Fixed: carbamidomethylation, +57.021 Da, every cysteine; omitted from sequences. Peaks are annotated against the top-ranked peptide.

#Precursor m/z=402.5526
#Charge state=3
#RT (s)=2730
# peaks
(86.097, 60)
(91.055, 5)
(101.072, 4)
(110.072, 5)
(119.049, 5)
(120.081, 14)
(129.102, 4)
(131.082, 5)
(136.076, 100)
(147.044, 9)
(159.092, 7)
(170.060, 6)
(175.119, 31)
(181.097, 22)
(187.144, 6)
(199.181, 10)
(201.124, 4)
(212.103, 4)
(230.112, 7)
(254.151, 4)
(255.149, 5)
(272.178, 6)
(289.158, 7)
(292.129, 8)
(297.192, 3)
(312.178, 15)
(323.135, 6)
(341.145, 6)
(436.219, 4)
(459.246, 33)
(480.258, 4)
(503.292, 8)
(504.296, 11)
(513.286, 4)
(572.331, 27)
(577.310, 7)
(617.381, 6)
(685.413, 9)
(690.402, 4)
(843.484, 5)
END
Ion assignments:
- 175.119: y(1)
- 312.178: y(2)
- 459.246: y(3)
- 572.331: y(4)
- 685.413: y(5)
- 843.484: y(7)
- 292.129: b(2)
- 513.286: y(9)-NH3++
- 212.103: AGT-H2O internal
- 230.112: AGT internal
- 86.097: Imm-L/I
- 101.072: Imm-Q
- 110.072: Imm-H
- 120.081: Imm-F
- 136.076: Imm-Y
Candidate: YQAGTLLFHR
Certainty: 0.99
Chemical formula: C56H84N16O14 | Mass error: +0.6 ppm | Share of listed intensity explained: 67% | Protein match: tRNA pseudouridine synthase D (truD, Q1D5D5) | Position in protein: 268-277 | Precursor neutral mass: 1204.636 Da | Order taken from the database: Y1-Q2, G4-T5

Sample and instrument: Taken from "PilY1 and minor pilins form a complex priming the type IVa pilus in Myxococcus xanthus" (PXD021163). Sample from Myxococcus xanthus DK 1622. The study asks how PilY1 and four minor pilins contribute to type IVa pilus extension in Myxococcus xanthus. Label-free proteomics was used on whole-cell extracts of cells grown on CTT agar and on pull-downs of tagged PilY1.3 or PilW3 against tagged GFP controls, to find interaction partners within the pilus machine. The sample: strain: DK1622 derivative. Proteins were proteolysed with trypsin. Measurements were performed with Q Exactive as the instrument.